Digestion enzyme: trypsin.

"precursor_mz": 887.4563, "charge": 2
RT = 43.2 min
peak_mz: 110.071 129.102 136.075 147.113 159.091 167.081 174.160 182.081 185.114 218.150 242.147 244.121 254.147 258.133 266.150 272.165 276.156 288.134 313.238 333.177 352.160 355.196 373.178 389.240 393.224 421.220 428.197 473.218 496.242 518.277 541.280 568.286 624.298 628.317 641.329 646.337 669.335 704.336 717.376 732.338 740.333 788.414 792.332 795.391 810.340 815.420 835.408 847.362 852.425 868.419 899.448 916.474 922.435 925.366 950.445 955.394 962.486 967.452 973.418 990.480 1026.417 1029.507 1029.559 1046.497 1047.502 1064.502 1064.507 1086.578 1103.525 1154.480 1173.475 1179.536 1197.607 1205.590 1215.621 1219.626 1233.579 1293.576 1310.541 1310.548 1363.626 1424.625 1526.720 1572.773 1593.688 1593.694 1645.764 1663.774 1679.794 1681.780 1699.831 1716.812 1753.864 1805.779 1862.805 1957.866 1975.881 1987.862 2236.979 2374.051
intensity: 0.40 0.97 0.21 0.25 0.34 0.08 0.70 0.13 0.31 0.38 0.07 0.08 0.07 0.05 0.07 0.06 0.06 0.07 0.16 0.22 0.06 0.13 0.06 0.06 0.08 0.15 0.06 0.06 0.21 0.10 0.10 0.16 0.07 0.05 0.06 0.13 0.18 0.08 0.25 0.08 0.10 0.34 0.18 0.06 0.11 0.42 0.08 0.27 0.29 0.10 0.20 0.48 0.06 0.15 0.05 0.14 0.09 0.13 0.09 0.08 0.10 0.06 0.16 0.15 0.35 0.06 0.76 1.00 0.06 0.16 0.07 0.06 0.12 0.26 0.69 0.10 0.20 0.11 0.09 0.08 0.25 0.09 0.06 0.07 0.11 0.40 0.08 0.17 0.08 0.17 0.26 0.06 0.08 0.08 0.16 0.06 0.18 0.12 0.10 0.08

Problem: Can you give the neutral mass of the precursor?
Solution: By the relation M = (m/z − 1.00728) × 2, M is 1772.898 Da.

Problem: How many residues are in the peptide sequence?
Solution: A total of 16 residues.

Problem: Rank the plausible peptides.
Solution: IASTWEGIQAAQELEK, 99%

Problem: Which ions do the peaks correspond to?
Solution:
129.102: y1-H2O
147.113: y1
159.091: immonium W
254.147: b3-H2O
276.156: y2
355.196: b4-H2O
389.240: y3
518.277: y4
541.280: b5-H2O
646.337: y5
717.376: y6
788.414: y7
795.391: y14(2+)
899.448: y8-NH3
916.474: y8
1029.559: y9
1086.578: y10
1197.607: y11-H2O
1215.621: y11

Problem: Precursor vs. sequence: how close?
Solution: From the calculated m/z, 887.4545, an error of +2.0 ppm follows.

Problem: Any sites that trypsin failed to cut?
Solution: Missed sites: 0.

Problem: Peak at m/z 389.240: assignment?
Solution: m/z 389.240 is y3: the last 3 residues (LEK), charge 1+.

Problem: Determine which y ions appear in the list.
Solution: y1, y2, y3, y4, y5, y6, y7, y8, y9, y10, y11 and y14.